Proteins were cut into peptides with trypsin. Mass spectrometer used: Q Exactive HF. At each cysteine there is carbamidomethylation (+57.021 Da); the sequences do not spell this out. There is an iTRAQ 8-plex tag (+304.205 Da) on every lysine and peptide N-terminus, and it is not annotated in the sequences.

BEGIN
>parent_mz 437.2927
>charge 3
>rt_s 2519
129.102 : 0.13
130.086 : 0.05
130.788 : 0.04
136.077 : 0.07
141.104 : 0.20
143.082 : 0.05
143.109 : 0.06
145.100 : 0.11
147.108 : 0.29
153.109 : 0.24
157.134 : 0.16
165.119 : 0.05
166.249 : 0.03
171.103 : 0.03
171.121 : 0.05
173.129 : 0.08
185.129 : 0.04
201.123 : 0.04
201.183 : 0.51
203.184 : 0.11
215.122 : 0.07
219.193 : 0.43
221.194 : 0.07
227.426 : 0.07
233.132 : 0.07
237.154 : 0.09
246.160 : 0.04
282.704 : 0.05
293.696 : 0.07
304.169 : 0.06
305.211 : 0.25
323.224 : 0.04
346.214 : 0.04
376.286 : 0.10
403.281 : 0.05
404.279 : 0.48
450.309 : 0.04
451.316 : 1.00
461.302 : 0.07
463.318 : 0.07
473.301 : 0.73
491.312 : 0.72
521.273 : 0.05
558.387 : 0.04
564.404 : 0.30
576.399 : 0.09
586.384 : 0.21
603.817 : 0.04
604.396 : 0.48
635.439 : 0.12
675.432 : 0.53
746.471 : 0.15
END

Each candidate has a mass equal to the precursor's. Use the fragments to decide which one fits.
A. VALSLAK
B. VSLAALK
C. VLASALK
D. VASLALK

B
Number of matched b and y ions: 4 for A, 9 for B, 7 for C and 7 for D.

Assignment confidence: high, 99%
Peak identities: 451.316 y1, 473.301 b2-H2O, 491.312 b2, 675.432 b4, 404.279 b1, 604.396 b3, 564.404 y2, 305.211 whole tag, 586.384 b3-H2O, 157.134 internal LA-CO, 746.471 b5, 635.439 y3, 376.286 a1, 576.399 a3, 173.129 internal SL-CO, 463.318 a2, 282.704 y2^2, 143.082 internal AA, 201.123 internal SL, 185.129 internal LA